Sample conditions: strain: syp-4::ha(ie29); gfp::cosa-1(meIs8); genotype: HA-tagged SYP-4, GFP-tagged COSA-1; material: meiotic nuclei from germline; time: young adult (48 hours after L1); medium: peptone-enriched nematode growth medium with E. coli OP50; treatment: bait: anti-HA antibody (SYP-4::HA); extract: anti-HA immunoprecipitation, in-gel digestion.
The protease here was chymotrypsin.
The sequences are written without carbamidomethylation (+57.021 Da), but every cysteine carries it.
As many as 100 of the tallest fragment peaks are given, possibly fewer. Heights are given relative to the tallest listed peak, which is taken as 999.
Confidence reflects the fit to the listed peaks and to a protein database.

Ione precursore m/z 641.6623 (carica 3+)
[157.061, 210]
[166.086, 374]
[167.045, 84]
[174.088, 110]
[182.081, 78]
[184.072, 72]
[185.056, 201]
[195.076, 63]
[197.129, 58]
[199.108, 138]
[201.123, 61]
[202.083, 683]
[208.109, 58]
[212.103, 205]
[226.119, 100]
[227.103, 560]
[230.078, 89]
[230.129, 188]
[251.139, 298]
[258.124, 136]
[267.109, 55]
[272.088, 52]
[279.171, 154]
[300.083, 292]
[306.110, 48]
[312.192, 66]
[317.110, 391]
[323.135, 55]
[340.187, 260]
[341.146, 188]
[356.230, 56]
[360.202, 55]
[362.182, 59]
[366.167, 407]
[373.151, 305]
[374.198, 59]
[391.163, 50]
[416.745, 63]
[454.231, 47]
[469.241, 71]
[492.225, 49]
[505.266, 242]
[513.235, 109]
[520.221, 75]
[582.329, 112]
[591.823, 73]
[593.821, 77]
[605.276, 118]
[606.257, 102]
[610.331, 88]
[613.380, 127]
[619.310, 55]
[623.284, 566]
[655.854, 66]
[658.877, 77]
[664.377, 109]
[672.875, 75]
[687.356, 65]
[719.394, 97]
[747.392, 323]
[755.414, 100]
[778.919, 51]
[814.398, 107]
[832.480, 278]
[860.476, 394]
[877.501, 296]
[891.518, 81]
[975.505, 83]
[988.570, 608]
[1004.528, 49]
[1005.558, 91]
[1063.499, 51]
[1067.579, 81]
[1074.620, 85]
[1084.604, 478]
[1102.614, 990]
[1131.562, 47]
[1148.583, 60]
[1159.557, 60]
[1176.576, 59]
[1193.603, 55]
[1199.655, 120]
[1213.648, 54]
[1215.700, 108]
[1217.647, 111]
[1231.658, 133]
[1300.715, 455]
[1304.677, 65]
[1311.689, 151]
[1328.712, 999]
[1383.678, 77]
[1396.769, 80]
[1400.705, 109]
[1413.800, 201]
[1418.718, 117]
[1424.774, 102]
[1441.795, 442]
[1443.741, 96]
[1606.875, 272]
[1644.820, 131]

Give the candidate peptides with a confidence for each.
  SNDPGAVREHLKNPEIF 0.99

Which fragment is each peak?
166.086 y1
279.171 y2
505.266 y4
619.310 y5
755.414 y13^2+
1606.875 y14
202.083 b2
317.110 b3
1063.499 b10
1176.576 b11
1304.677 b12
1418.718 b13
1644.820 b15
184.072 b2-18
185.056 b2-17
300.083 b3-17
623.284 b7-18
1159.557 b11-17
1400.705 b13-18
814.398 b15-17^2+
174.088 a2
1148.583 a11
226.119 int PGA
323.135 int NPE-18
340.187 int PEI
341.146 int NPE
356.230 int LKN
454.231 int NPEI
469.241 int KNPE
610.331 int PGAVRE

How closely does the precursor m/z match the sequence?
Expected m/z 641.6622; deviation +0.2 ppm.

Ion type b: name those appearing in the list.
b2, b3, b10, b11, b12, b13 and b15.